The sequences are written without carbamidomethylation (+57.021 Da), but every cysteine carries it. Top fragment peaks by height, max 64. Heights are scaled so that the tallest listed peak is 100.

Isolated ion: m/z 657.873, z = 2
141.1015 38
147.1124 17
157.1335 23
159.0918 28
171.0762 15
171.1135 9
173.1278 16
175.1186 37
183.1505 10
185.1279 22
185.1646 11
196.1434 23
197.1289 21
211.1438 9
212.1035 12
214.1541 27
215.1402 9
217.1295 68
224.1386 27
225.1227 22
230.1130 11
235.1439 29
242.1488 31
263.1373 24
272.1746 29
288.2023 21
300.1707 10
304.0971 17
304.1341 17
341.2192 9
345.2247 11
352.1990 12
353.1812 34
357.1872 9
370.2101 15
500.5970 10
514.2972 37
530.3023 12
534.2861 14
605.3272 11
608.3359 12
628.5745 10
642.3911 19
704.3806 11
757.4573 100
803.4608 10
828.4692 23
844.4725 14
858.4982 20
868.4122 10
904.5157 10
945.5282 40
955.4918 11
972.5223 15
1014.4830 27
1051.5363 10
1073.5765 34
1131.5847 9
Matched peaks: 175.12 y1, 214.15 a2, 224.14 b2-H2O, 225.12 b2-NH3, 242.15 b2, 288.20 y2, 345.22 y3, 352.20 b3-H2O, 353.18 b3-NH3, 370.21 b3, 642.39 y6-H2O, 757.46 y7, 858.50 y8, 945.53 y9, 1073.58 y10
Proposed peptide: QLQSTPTTIGIR
Conf.: confident, 99%
Alternatives: none
Modified residues: none; Formula: C56H99N17O19; Monoisotopic mass: 1313.7303 Da; Bonds covered: 7 of 11; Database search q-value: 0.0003; Stretches of unproven order: Q1-L2, P6-I9
Probably mixed in: VLQATVVAVGSGSK, charge 2, m/z 658.38; its peaks: 147.11 y1, 341.22 b3, 534.29 y6, 605.33 y7, 803.46 y9

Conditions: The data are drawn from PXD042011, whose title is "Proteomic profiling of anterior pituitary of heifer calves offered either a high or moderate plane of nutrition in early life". The sample comes from Bos taurus. Frozen pituitary tissue was bead-homogenised and the protein extracted, then digested with the PreOmics iST kit. Label-free LC-MS/MS used an M-Class UPLC coupled to a Q Exactive HF-X in random order. Proteins were quantified with MaxQuant. The protease used was trypsin. Precursors were fragmented using HCD.